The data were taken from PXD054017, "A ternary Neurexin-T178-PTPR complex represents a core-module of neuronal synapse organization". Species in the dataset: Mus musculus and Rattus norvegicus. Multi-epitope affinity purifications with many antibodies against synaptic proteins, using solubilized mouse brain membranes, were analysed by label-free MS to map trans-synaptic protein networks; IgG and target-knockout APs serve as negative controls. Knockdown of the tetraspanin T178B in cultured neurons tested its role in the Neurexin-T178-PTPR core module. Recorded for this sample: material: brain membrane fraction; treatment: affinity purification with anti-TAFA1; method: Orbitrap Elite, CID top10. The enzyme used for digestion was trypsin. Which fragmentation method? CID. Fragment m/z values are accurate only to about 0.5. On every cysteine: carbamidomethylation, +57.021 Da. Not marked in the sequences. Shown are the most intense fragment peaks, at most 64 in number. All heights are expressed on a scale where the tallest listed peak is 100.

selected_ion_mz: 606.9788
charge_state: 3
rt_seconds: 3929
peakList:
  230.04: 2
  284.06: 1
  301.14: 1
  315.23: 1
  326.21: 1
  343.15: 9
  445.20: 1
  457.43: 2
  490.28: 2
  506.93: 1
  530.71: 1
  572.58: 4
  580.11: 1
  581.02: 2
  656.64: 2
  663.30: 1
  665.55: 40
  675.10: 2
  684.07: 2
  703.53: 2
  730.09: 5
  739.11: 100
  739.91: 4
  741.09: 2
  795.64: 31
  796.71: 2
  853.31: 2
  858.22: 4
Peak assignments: {"230.04": "b2", "343.15": "b3", "572.58": "y10++", "665.55": "y12++", "730.09": "y13-H2O++", "739.11": "y13++", "795.64": "y14++"}
Call: NDIFGEMVHLYAKPGK
Match confidence: almost certain
Close rivals: nothing close
Modified residues: none
Calculated monoisotopic mass: 1817.9134 Da
Error: +0.6 ppm
Explained intensity: 83%
Backbone bonds with an ion: 4 of 15
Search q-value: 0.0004
Measured neutral mass: 1817.915 Da